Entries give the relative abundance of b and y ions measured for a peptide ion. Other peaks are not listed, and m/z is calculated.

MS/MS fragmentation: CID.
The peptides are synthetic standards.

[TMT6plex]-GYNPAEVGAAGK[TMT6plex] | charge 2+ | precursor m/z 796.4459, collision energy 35
287.192 ... 9 b1
376.276 ... 12 y1
433.297 ... 30 y2
450.255 ... 23 b2
504.334 ... 28 y3
514.801 ... 1 y9 2+
564.298 ... 92 b3
575.371 ... 20 y4
632.393 ... 88 y5
661.351 ... 16 b4
731.461 ... 67 y6
732.388 ... 40 b5
860.504 ... 29 y7
861.430 ... 95 b6
931.541 ... 19 y8
960.499 ... 50 b7
1017.520 ... 16 b8
1028.594 ... 100 y9
1088.557 ... 24 b9
1142.637 ... 22 y10
1159.594 ... 20 b10
1216.616 ... 8 b11
1305.700 ... 5 y11

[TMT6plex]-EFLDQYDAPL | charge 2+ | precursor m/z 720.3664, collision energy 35
229.155 ... 33 y2
300.192 ... 3 y3
578.282 ... 3 y5
619.365 ... 4 b3
706.341 ... 2 y6
734.392 ... 2 b4
821.368 ... 2 y7
862.451 ... 9 b5
1025.514 ... 5 b6
1140.541 ... 7 b7
1211.578 ... 100 b8

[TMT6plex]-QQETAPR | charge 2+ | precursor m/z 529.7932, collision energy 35
175.119 ... 10 y1
272.172 ... 11 y2
343.209 ... 7 y3
351.182 ... 1 y6 2+
358.229 ... 20 b1
444.257 ... 100 y4
486.287 ... 21 b2
573.299 ... 9 y5
615.330 ... 87 b3
701.358 ... 31 y6
716.378 ... 27 b4
787.415 ... 78 b5
884.468 ... 12 b6

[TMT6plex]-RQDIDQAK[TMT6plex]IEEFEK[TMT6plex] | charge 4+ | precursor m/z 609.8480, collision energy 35
257.669 ... 1 b2 2+
315.182 ... 36 b3 2+
326.697 ... 1 y3 2+
371.724 ... 3 b4 2+
376.276 ... 11 y1
386.271 ... 2 b1
429.238 ... 100 b5 2+
471.945 ... 10 b8 3+
484.622 ... 1 y8 3+
493.267 ... 7 b6 2+
505.318 ... 9 y2
509.640 ... 10 b9 3+
514.330 ... 1 b2
528.785 ... 2 b7 2+
552.654 ... 29 b10 3+
565.650 ... 2 y10 3+
595.668 ... 11 b11 3+
629.357 ... 3 b3
644.691 ... 5 b12 3+
652.387 ... 13 y3
684.374 ... 1 y13 3+
687.705 ... 4 b13 3+
690.911 ... 5 y7 2+
707.414 ... 2 b8 2+
726.429 ... 9 y8 2+
742.441 ... 4 b4
763.956 ... 4 b9 2+
781.429 ... 31 y4
790.458 ... 72 y9 2+
828.478 ... 3 b10 2+
847.972 ... 7 y10 2+
857.468 ... 3 b5
892.999 ... 4 b11 2+
904.514 ... 35 y11 2+
910.472 ... 7 y5
1023.556 ... 3 y6
1031.054 ... 1 b13 2+

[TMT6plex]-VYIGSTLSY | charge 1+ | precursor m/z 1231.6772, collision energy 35
492.302 ... 33 b2
605.386 ... 38 b3
662.407 ... 20 b4
740.383 ... 2 y7
749.440 ... 27 b5
850.487 ... 58 b6
903.446 ... 11 y8
963.571 ... 78 b7
1050.603 ... 100 b8

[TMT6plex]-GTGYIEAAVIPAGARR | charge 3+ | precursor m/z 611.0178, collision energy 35
175.119 ... 3 y1
230.143 ... 3 y4 2+
314.188 ... 36 y6 2+
370.730 ... 12 y7 2+
388.239 ... 1 b2
420.264 ... 4 y8 2+
445.261 ... 9 b3
455.783 ... 4 y9 2+
459.279 ... 5 y4
491.301 ... 27 y10 2+
530.316 ... 7 y5
555.823 ... 4 y11 2+
627.369 ... 100 y6
693.896 ... 3 y13 2+
721.408 ... 28 b5
722.407 ... 16 y14 2+
740.453 ... 17 y7
772.931 ... 3 y15 2+
828.967 ... 42 b15 2+
839.521 ... 16 y8
850.451 ... 40 b6
910.558 ... 3 y9
921.488 ... 13 b7
981.595 ... 2 y10
992.525 ... 36 b8
1091.593 ... 29 b9
1204.677 ... 11 b10

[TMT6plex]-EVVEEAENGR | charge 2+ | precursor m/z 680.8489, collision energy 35
232.140 ... 4 y2
346.183 ... 58 y3
359.213 ... 65 b1
458.281 ... 68 b2
475.226 ... 6 y4
546.263 ... 96 y5
557.350 ... 60 b3
675.306 ... 18 y6
686.392 ... 37 b4
804.348 ... 31 y7
815.435 ... 100 b5
886.472 ... 46 b6
903.417 ... 60 y8
1002.485 ... 60 y9
1015.515 ... 77 b7
1129.557 ... 14 b8
1186.579 ... 19 b9

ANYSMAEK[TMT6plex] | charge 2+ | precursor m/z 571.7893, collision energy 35
186.087 ... 6 b2
349.151 ... 15 b3
354.202 ... 3 y4 2+
376.276 ... 100 y1
397.718 ... 1 y5 2+
436.183 ... 14 b4
479.249 ... 43 y6 2+
505.318 ... 91 y2
536.271 ... 8 y7 2+
576.355 ... 29 y3
638.260 ... 22 b6
707.396 ... 40 y4
767.303 ... 19 b7
794.428 ... 47 y5
957.491 ... 7 y6